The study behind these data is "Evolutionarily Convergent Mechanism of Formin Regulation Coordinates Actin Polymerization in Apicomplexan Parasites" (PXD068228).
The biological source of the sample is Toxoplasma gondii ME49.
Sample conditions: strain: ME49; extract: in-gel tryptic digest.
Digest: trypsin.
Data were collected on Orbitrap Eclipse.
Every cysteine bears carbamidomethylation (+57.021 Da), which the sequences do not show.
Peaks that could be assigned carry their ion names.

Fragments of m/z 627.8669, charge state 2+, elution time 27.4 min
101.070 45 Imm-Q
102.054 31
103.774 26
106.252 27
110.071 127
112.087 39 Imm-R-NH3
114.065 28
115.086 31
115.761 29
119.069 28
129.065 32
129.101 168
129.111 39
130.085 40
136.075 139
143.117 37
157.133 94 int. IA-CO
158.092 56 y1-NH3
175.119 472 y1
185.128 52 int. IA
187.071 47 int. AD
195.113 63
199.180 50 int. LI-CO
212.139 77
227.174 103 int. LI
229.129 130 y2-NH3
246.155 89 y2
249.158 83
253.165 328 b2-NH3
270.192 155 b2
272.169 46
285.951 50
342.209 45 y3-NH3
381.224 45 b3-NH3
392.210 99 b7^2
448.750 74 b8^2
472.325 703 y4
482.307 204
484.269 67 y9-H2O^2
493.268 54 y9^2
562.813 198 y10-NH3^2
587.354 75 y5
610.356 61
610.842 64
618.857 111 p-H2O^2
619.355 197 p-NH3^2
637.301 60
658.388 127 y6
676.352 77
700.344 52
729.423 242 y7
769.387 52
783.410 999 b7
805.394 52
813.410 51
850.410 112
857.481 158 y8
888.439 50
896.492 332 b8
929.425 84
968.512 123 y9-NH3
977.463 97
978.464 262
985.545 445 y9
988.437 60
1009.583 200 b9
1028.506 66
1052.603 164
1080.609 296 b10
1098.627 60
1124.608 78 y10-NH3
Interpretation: LRQQAADLIAR
Estimated confidence: 0.99
Theoretical neutral mass: 1253.7204 Da; Error: -0.9 ppm; Explained intensity: 70%; Bond coverage: 9 of 10; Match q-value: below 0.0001; Source protein: U2 small nuclear ribonucleoprotein family protein, putative (TGME49_205010, S8F8W2); Observed mass: 1253.719 Da